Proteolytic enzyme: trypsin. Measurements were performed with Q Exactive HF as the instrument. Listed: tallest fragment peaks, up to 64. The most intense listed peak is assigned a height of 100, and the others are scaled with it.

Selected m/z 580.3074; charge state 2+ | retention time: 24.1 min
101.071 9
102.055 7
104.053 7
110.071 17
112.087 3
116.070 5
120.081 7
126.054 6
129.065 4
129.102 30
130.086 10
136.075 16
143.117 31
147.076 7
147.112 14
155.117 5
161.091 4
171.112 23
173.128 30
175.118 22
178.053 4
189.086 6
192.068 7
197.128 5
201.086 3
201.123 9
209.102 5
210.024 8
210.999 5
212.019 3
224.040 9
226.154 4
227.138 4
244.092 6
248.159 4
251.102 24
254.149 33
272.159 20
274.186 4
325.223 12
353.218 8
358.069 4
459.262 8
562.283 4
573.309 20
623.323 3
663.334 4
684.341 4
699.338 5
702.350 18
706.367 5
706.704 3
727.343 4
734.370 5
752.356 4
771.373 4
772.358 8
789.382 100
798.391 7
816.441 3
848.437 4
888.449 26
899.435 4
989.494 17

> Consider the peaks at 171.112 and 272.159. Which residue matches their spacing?
Here the gap is 101.047, a match for threonine (T) with its residue mass of 101.048.

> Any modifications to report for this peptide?
No.

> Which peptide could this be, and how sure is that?
GLTVSENGQVR - 0.99

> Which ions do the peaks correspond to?
175.118 y1 | 274.186 y2 | 459.262 y4 | 573.309 y5 | 702.350 y6 | 789.382 y7 | 888.449 y8 | 989.494 y9 | 171.112 b2 | 272.159 b3 | 684.341 y6-H2O | 771.373 y7-H2O | 772.358 y7-NH3 | 254.149 b3-H2O | 353.218 b4-H2O | 143.117 a2 | 173.128 internal TV-CO | 201.123 internal TV | 244.092 internal EN | 101.071 Q immonium | 102.055 E immonium | 112.087 R-NH3 immonium

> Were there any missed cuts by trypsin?
Missed sites: 0.

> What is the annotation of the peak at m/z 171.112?
For m/z 171.112, the assignment is b2: the first 2 residues (GL), charge 1+.